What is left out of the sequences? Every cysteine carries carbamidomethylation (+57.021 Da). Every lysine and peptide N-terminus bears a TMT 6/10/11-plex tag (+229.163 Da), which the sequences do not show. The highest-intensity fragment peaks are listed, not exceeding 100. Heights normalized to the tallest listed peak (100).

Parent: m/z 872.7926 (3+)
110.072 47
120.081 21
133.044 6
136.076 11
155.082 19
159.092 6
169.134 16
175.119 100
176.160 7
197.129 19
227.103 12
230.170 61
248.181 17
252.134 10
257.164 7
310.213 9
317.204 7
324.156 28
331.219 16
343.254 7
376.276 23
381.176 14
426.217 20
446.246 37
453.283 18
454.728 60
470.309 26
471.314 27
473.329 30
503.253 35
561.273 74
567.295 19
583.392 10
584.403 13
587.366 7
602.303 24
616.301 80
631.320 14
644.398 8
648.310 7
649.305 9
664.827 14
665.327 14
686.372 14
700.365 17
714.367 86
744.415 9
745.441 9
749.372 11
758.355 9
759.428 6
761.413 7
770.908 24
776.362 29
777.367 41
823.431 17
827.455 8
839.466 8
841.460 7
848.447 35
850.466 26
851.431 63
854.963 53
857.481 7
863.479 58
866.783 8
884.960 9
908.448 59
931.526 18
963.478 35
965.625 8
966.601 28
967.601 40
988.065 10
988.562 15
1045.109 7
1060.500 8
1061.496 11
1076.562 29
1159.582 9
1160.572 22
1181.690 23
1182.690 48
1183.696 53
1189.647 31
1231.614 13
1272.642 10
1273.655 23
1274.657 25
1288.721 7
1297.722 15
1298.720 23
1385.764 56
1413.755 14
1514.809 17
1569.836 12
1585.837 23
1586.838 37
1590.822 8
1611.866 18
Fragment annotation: 175.119 y1 +R, 761.413 y7, 848.447 y8 +S, 963.478 y9 +D, 1076.562 y10 +L, 1189.647 y11 +L, 1288.721 y12 +V, 1385.764 y13 +P, 1514.809 y14 +E, 1611.866 y15 +P, 854.963 y16²⁺ +P, 317.204 b1 +S, 567.295 b3 +YS, 714.367 b4 +F, 851.431 b5 +H, 426.217 b5²⁺, 908.448 b6 +G, 454.728 b6²⁺, 503.253 b7²⁺ +P, 616.301 b9²⁺ +PE, 664.827 b10²⁺ +P, 770.908 b12²⁺ +VL, 827.455 b13²⁺ +L, 884.960 b14²⁺ +D, 686.372 a4, 823.431 a5, 866.783 precursor-H2O³⁺, 155.082 internal GP, 169.134 internal PV-CO, 197.129 internal PV, 227.103 internal PE, 252.134 internal GPP, 310.213 internal PVL, 324.156 internal PPE, 381.176 internal GPPE, 110.072 immonium H, 120.081 immonium F, 136.076 immonium Y, 230.170 tag ion, 665.327 b10²⁺ iso1
ID: SYSFHGPPEPVLLDSSSILADR (confidence 0.99)
Calculated mass: 2615.3434 Da
Backbone bonds with an ion: 15 of 21
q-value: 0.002
Protein match: Protein transport protein SEC23 (Sec23b, A0A8I5ZKS5)
Observed mass: 2615.356 Da
Order taken from the database: Y2-S3, S16-D21

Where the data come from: Organism(s): Rattus norvegicus. Protease used: trypsin. Fragmentation: HCD; instrument: Q Exactive HF.